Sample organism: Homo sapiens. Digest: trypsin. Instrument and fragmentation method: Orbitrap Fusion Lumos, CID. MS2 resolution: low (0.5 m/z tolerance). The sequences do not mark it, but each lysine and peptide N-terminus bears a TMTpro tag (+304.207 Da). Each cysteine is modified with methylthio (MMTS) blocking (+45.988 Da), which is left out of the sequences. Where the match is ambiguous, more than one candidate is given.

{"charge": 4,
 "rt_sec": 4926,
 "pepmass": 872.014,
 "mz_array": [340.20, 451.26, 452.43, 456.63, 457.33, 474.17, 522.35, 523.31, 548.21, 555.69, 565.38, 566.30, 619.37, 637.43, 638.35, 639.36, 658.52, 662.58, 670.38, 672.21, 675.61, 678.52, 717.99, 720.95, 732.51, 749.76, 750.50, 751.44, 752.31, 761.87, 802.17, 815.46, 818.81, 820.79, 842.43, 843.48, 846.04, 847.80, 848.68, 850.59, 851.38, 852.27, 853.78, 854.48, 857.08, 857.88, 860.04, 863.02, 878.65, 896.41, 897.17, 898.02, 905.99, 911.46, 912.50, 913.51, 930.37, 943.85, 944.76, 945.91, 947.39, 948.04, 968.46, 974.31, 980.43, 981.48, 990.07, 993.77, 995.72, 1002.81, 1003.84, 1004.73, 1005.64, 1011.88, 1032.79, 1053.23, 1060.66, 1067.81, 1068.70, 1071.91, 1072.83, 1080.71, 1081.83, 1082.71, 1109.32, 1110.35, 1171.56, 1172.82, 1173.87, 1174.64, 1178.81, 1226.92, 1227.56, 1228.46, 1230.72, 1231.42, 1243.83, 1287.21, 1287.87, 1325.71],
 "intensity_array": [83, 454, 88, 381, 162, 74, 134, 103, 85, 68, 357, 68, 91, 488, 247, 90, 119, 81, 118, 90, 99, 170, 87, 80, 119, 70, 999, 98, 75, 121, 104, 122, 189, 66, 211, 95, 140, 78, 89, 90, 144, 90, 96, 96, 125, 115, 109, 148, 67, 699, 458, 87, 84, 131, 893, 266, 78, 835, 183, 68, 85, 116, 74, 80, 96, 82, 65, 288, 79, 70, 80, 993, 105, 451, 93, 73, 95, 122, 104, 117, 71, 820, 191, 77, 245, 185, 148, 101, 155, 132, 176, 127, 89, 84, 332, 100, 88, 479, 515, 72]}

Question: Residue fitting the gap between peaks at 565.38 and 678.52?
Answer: A gap of 113.14 fits leucine or isoleucine (L/I), residue mass 113.08.

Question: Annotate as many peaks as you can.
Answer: 451.26 is y1 +K, 565.38 is y2 +N, 678.52 is y3 +I, 815.46 is y4 +H, 912.50 is y5 +P, 993.77 is y15^2, 750.50 is b8^2, 842.43 is b10^2 +PS, 948.04 is b12^2 +PN, 1004.73 is b13^2 +I, 1053.23 is b14^2 +P, 1230.72 is b17^2 +IEL, 1287.21 is b18^2 +I, 995.72 is b13-H2O^2, 452.43 is y1 iso1, 566.30 is y2 iso1, 913.51 is y5 iso1

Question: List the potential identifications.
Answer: QGSFTIEKPSPNIPIELIPHINK (0.99)

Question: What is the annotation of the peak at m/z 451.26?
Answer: The peak at m/z 451.26 belongs to y1, i.e. the last residue (K), charge 1+.

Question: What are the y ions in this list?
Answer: y1, y2, y3, y4, y5 and y15.

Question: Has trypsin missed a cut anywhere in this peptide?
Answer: Zero.

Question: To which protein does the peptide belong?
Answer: Centrosomal protein of 170 kDa (CEP170, Q5SW79), residues 836 to 858.